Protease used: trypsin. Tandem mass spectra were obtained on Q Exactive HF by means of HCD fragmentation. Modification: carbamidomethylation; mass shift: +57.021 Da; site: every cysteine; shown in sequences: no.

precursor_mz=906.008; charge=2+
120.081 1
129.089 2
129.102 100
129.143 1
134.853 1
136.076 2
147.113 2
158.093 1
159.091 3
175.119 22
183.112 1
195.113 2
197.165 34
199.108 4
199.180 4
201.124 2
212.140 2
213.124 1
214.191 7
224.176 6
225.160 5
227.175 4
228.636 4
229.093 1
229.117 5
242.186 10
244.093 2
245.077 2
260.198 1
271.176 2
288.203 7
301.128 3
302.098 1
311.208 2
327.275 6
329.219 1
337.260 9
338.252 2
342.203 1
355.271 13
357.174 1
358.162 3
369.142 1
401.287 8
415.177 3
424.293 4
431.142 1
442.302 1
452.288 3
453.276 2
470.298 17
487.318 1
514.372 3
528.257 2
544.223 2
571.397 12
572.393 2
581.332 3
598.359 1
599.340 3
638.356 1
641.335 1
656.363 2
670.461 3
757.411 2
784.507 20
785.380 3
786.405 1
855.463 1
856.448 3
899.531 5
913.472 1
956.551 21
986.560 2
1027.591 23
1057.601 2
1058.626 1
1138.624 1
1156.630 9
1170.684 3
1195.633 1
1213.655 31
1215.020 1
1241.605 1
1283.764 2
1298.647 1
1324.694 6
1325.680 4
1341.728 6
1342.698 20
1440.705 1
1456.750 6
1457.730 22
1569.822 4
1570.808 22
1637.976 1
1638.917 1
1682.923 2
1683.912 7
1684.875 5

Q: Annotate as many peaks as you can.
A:
175.12,y1 +R
288.20,y2 +L
401.29,y3 +L
514.37,y4 +L
571.40,y5 +G
670.46,y6 +V
784.51,y7 +N
899.53,y8 +D
956.55,y9 +G
1027.59,y10 +A
1156.63,y11 +E
1213.66,y12 +G
1456.75,y14 +DQ
1569.82,y15 +L
1682.92,y16 +L
242.19,b2 +KL
355.27,b3 +L
470.30,b4 +D
598.36,b5 +Q
855.46,b8 +GEA
158.09,y1-NH3
271.18,y2-NH3
1138.62,y11-H2O
1324.69,y13-NH3
224.18,b2-H2O
225.16,b2-NH3
337.26,b3-H2O
452.29,b4-H2O
453.28,b4-NH3
581.33,b5-NH3
638.36,b6-NH3
214.19,a2
327.28,a3
442.30,a4
199.18,int(LL-CO)
201.12,int(LD-CO)
227.18,int(LL)
229.12,int(LD)
244.09,int(DQ)
342.20,int(LLD)
357.17,int(LDQ)

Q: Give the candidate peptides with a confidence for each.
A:
  KLLDQGEAGDNVGLLLR, very high